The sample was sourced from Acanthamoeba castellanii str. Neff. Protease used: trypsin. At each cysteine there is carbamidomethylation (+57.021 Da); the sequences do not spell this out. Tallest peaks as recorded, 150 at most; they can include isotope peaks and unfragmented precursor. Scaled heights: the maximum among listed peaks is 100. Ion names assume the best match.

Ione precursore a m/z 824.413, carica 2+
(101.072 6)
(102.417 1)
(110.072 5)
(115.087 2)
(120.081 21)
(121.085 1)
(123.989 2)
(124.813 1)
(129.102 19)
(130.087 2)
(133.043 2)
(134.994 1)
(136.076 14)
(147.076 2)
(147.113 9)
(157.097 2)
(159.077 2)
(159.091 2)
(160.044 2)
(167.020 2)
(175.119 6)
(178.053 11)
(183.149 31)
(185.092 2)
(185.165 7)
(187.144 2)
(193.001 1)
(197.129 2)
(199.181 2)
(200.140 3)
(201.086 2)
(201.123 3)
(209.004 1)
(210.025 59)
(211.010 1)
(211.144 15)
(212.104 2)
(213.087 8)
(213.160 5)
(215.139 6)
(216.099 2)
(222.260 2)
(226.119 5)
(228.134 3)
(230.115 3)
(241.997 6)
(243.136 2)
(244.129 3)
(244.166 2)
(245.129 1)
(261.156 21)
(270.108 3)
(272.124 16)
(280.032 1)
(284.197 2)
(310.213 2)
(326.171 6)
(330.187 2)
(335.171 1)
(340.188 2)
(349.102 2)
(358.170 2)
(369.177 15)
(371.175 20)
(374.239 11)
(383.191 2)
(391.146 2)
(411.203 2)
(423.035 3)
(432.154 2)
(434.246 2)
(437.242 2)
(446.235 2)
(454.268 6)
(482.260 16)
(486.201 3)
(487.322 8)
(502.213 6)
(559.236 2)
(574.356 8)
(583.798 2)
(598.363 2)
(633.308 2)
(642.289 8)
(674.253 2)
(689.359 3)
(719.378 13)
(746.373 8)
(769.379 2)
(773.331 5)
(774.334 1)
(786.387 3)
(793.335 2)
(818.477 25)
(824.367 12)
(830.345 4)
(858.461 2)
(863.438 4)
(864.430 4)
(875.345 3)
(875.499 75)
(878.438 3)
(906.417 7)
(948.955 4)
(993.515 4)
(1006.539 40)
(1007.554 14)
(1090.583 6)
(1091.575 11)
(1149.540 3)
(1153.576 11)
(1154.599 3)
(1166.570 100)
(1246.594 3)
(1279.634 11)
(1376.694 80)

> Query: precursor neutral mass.
Take the m/z, subtract 1.00728, multiply what remains by 2, and you get 1646.811 Da.

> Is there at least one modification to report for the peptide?
No, nothing to report.

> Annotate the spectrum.
120.081: immonium F | 121.085: immonium F 13C | 129.102: a2 | 130.087: y1-NH3 | 133.043: immonium C(cam) | 147.113: y1 | 157.097: b2 | 183.149: int(PI-CO) | 185.092: int(DP-CO) | 200.140: int(LN-CO) | 201.123: int(SL) | 211.144: int(PI) | 213.087: int(DP) | 228.134: int(LN) | 244.129: a3 | 245.129: int(PF) | 261.156: y2 | 270.108: int(GDP) | 272.124: b3 | 326.171: int(DPI) | 349.102: int(CMG) | 369.177: b4 | 371.175: int(PIC) | 374.239: y3 | 383.191: int(GDPI) | 454.268: a5 | 482.260: b5 | 486.201: int(DPIC) | 487.322: y4 | 502.213: int(PICM) | 559.236: int(PICMG) | 574.356: y5 | 642.289: b6 | 746.373: y13++ | 773.331: b7 | 774.334: b7 13C | 818.477: y7 | 830.345: b8 | 875.499: y8 | 1006.539: y9 | 1149.540: y10-NH3 | 1166.570: y10 | 1376.694: y12

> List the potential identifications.
VGDPICMGPFSLLNK, probability 99%

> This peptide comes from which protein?
H/ACA ribonucleoprotein complex subunit (ACA1_362640, L8GGA8), residues 125 to 139.

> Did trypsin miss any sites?
The peptide contains none.

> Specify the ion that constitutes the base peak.
Ion y10 is the peak at m/z 1166.570: the last 10 residues (CMGPFSLLNK), charge 1+.